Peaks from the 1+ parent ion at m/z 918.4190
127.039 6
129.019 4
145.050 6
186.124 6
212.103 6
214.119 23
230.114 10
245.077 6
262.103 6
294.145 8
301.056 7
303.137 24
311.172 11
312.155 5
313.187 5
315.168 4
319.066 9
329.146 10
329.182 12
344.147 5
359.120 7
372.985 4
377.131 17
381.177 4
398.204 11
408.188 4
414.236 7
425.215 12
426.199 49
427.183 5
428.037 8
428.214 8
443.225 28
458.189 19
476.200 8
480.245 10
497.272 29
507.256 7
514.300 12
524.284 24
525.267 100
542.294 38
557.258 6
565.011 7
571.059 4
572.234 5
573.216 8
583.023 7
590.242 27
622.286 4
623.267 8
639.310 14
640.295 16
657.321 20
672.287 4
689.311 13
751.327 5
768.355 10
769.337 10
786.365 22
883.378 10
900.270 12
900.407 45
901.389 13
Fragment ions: y2 262.103, y3 377.131, y4 476.200, y5 590.242, y6 689.311, b2 230.114, b3 329.182, b4 443.225, b5 542.294, b6 657.321, b7 786.365, y3-H2O 359.120, y4-H2O 458.189, y5-H2O 572.234, y5-NH3 573.216, y6-NH3 672.287, b4-H2O 425.215, b4-NH3 426.199, b5-H2O 524.284, b5-NH3 525.267, b6-H2O 639.310, b6-NH3 640.295, b7-H2O 768.355, b7-NH3 769.337, a5 514.300, prec-H2O 900.407, prec-NH3 901.389, int VN-CO 186.124, int VN 214.119, int DE 245.077, int VNV 313.187, int TVN 315.168, int NVD 329.146, int VDE 344.147, int TVNV 414.236, int VNVD 428.214
Top candidate: QTVNVDEN, very strong, 99%
Elemental formula: C36H59N11O17
Calculated mass: 917.4090 Da
Backbone bonds with an ion: 6 of 7
Source protein: Large ribosomal subunit protein eL31 (RPL31, P62899)
Location: 118-125
Order not fixed by the main ion series: Q1-T2

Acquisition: The sample was taken from Homo sapiens. Sample details: strain: A375; material: melanoma cells; genotype: wild type; extract: MHC class I immunopeptides (mild acid elution); method: Orbitrap Astral, data dependent acquisition. The spectra come from peptides that were not subjected to protease digestion. The experiment used HCD for fragmentation.